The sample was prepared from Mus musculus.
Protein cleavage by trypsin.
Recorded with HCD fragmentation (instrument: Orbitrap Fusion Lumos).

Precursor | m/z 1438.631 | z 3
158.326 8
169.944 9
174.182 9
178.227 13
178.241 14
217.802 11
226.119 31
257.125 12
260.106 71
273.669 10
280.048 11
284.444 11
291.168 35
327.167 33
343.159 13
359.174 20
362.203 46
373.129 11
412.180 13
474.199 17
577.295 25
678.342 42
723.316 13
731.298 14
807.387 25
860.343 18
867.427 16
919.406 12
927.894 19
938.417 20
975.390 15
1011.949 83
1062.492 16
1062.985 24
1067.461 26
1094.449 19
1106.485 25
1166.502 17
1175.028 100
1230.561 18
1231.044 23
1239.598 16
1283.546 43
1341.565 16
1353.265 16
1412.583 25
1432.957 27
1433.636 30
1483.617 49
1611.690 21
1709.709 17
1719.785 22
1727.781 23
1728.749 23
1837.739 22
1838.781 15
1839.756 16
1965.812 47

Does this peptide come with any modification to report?
No, none.

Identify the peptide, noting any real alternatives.
- MQVDQEEPHTEEQQQQPQTPAENKAESEEMETSQAGSK - very high

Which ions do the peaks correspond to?
int(QP): 226.119
int(QQ): 257.125
b2: 260.106
y3: 291.168
int(PQT): 327.167
int(QVD): 343.159
b3: 359.174
y4: 362.203
int(PAEN): 412.180
b4: 474.199
y6: 577.295
y7: 678.342
b6: 731.298
y8: 807.387
b7: 860.343
y17-NH3++: 919.406
y17++: 927.894
y9: 938.417
y19++: 1011.949
y20++: 1062.492
y20++ 13C: 1062.985
y10: 1067.461
b9: 1094.449
y22-NH3++: 1166.502
y22++: 1175.028
b21++: 1230.561
y12: 1283.546
y13: 1412.583
precursor-NH3+++: 1432.957
y14: 1483.617
y15: 1611.690
b14: 1709.709
y31++: 1727.781
b15: 1837.739
b16: 1965.812